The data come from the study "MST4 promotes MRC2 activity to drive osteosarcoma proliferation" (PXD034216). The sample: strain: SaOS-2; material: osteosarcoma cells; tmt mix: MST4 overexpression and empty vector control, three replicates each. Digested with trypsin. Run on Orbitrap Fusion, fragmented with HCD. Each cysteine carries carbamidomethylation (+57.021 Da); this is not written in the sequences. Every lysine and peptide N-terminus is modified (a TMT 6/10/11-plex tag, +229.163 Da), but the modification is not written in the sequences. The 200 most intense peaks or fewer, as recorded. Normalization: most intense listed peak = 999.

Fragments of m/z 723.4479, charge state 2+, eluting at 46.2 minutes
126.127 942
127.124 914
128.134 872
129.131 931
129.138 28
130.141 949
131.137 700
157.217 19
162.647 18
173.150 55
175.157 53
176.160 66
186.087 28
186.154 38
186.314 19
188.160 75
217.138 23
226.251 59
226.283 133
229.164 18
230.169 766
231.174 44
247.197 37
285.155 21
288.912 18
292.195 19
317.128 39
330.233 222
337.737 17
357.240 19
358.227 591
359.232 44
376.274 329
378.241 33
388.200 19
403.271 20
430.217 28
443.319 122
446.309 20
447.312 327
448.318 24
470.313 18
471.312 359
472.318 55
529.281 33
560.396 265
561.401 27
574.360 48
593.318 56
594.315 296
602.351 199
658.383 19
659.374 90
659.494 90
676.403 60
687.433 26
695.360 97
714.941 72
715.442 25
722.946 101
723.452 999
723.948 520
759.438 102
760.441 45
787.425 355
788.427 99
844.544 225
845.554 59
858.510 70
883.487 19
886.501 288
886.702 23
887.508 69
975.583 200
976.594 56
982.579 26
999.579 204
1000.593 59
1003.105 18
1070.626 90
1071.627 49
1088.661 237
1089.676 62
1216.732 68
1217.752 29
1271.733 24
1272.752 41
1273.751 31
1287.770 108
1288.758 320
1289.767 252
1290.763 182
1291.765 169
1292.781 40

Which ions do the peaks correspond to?
y(1) +K 376.274
y(2) +A 447.312
y(3) +L 560.396
y(4)^2+ +V 330.233
y(6) +GQ 844.544
y(7) +M 975.583
y(8) +L 1088.661
b(1) +Q 358.227
b(2) +L 471.312
b(3) +M 602.351
b(4) +G 659.374
b(5) +Q 787.425
b(6) +V 886.501
b(7) +L 999.579
b(8) +A 1070.626
a(2) 443.319
a(3) 574.360
a(5) 759.438
a(6) 858.510
precursor-NH3^2+ 714.941
precursor^2+ 723.452
int. GQ 186.087
int. GQV 285.155
int. MGQ 317.128
whole tag 230.169
reporter ion 126.127
reporter ion 127.124
reporter ion 128.134
reporter ion 129.131
reporter ion 129.138
reporter ion 130.141
reporter ion 131.137
whole tag isotope 231.174
b(1) isotope 359.232
y(2) isotope 448.318
b(2) isotope 472.318
y(3) isotope 561.401
precursor-NH3^2+ isotope 715.442
precursor^2+ isotope 723.948
a(5) isotope 760.441
b(5) isotope 788.427
y(6) isotope 845.554
b(6) isotope 887.508
y(7) isotope 976.594
b(8) isotope 1071.627

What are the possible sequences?
- QLMGQVLAK	0.99

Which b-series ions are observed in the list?
b1, b2, b3, b4, b5, b6, b7 and b8.

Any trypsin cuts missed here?
No.

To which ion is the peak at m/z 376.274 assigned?
The peak at m/z 376.274 belongs to y(1), i.e. the last residue (K), charge 1+.